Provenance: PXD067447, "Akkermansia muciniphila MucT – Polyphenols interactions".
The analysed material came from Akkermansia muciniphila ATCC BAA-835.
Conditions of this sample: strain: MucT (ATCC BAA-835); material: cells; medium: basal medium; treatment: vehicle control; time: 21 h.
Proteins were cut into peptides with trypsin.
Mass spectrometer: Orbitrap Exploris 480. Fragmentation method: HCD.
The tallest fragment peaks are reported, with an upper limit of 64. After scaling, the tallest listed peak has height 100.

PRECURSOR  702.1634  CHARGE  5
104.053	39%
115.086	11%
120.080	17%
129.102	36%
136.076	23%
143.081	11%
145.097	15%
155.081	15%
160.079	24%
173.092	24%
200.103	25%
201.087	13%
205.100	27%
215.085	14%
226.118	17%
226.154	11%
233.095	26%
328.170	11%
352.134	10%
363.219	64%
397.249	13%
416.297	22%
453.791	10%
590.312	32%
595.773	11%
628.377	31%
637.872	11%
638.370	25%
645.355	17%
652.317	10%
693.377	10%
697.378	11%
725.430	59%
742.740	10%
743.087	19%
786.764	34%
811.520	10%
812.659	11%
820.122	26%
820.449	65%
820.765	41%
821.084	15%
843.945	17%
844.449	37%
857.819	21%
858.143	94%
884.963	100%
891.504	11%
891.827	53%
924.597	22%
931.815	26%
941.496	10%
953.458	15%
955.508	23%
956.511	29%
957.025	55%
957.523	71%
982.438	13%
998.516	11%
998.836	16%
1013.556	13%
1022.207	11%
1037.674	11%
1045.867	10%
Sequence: ATAQAAEASDEDLKTYYNLIRDQLTPPDLRK
Confidence in the match: 90%
Formula: C152H244N42O53
Precursor error: +3.3 ppm
Matched intensity: 24%
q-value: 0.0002
Protein: PpiC-type peptidyl-prolyl cis-trans isomerase (Amuc_0167, B2ULW7)
Species: Akkermansia muciniphila
Precursor neutral mass: 3505.781 Da
Residues the ladder does not order: A1-T2, A3-Q4, S9-T25, P27-D28, L29-K31
Ion assignments:
m/z 129.102: y1-H2O
m/z 136.076: immonium Y
m/z 145.097: a2
m/z 155.081: b2-H2O
m/z 173.092: b2
m/z 226.118: b3-H2O
m/z 363.219: y6++
m/z 416.297: y3
m/z 628.377: y5
m/z 725.430: y6
m/z 931.815: y23+++
m/z 955.508: y24+++
m/z 998.516: y25+++
m/z 1045.867: y27+++